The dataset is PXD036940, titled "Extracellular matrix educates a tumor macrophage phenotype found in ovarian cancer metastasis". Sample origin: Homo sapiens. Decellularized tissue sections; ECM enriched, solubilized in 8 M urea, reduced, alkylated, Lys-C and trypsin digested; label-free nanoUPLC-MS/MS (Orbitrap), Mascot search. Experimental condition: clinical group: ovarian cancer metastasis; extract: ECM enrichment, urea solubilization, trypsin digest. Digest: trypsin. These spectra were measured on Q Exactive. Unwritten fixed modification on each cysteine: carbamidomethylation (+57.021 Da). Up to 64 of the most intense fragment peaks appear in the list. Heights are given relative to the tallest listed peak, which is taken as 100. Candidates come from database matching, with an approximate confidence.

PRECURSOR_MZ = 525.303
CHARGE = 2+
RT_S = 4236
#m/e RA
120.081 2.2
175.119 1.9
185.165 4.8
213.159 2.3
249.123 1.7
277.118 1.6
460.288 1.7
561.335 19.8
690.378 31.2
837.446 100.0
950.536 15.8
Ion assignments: 175.119 -> y_1 +R | 460.288 -> y_4 +ATL | 561.335 -> y_5 +T | 690.378 -> y_6 +E | 837.446 -> y_7 +F | 950.536 -> y_8 +L | 213.159 -> b_2 +VL | 185.165 -> a_2 | 249.123 -> int. FE-CO | 277.118 -> int. FE | 120.081 -> immonium F
Putative peptide: VLFETATLR
Est. probability: 99%
Mods: none | Elemental formula: C48H80N12O14 | Calculated mass: 1048.5917 Da | Matched intensity: 100% | Bonds covered: 6 of 8 | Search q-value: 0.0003 | Source protein: Endoplasmin (HSP90B1, P14625) | Cleavage: one end was not made by the enzyme | Residues whose order the peaks leave open: A6-L8